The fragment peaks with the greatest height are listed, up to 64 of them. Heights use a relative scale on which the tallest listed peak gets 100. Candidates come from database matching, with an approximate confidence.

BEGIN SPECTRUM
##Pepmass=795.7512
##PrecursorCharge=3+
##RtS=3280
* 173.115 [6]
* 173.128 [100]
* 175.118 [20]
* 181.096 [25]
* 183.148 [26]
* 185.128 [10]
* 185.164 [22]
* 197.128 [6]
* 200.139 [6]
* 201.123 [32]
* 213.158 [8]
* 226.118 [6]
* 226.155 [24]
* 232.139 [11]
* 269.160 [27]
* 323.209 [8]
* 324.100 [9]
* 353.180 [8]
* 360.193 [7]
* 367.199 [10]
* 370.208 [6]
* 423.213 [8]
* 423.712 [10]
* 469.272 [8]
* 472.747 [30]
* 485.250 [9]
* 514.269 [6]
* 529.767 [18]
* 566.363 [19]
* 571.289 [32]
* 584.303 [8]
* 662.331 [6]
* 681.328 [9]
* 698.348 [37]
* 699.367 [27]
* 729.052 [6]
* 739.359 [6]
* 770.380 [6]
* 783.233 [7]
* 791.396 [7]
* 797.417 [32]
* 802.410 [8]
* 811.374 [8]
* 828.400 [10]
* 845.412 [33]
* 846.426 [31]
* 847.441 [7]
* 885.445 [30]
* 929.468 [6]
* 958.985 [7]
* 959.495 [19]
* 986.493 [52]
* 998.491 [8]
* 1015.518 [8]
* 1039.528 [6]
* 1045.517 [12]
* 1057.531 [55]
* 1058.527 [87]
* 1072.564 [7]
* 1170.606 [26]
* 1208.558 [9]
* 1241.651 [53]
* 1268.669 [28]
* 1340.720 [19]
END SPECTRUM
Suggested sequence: (carb)-TVPKTVDNFVALATGEKGFGYK
P(correct): 90%
Calculated monoisotopic mass: 2384.2376 Da
Error: -2.4 ppm
Protein match: Peptidyl-prolyl cis-trans isomerase B (PPIB, P23284)
Location: 68-89
Neutral mass: 2384.232 Da
Marked peaks:
367.199 → y3+ +GYK
514.269 → y4+ +F
571.289 → y5+ +G
885.445 → y8+ +GEK
986.493 → y9+ +T
1057.531 → y10+ +A
1170.606 → y11+ +L
1241.651 → y12+ +A
1340.720 → y13+ +V
958.985 → y18++
469.272 → b4+
1045.517 → b9+
1039.528 → y10-H2O+
226.118 → b2-H2O+

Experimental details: Organism of origin: Homo sapiens. Sample conditions: material: lung tissue; clinical group: lung squamous cell carcinoma tumor; method: label-free LC-MS/MS, Q Exactive, basic reversed-phase fractionation; fraction: bRPLC fraction 02. The protease here was trypsin. These are HCD spectra.